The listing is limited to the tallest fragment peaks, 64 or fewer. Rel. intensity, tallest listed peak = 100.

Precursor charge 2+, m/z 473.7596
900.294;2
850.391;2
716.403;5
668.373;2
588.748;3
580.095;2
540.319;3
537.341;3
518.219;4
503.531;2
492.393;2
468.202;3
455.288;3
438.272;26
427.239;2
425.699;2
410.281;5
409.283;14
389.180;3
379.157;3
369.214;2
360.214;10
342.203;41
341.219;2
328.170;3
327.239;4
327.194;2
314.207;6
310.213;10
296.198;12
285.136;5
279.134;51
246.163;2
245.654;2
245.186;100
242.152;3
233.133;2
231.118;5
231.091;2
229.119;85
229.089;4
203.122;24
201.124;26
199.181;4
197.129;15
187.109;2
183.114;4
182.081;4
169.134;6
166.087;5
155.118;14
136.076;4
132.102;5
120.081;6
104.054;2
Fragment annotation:
- 182.081: y1
- 279.134: y2
- 716.403: y6
- 231.118: b2
- 328.170: b3
- 427.239: b4
- 540.319: b5
- 668.373: b6
- 389.180: y3-H2O
- 203.122: a2
- 104.054: imm. M
- 136.076: imm. Y
Putative peptide: VMPVLQPY
P(correct): 0.99
Mods: none
Elemental formula: C45H71N9O11S
Mass error: +5.6 ppm
Intensity explained: 19%
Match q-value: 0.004

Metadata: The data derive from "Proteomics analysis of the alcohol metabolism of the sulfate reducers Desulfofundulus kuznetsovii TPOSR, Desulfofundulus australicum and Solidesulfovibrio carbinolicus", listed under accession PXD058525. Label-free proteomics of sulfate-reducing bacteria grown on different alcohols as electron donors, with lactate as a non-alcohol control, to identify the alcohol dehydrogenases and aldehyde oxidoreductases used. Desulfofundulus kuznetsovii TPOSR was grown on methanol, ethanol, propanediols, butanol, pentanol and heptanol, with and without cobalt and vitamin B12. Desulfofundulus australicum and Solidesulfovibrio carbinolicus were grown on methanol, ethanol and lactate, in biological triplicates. The sample: organism: Desulfofundulus kuznetsovii; strain: TPOSR; material: cells; genotype: wild type; treatment: electron donor: butanol; dose: 5 mM; medium: sulfate basal medium with cobalt and vitamin B12; time: mid-exponential phase; setting: 55 °C. Proteolysis was carried out with trypsin. Instrument and fragmentation method: Orbitrap Exploris 480, HCD.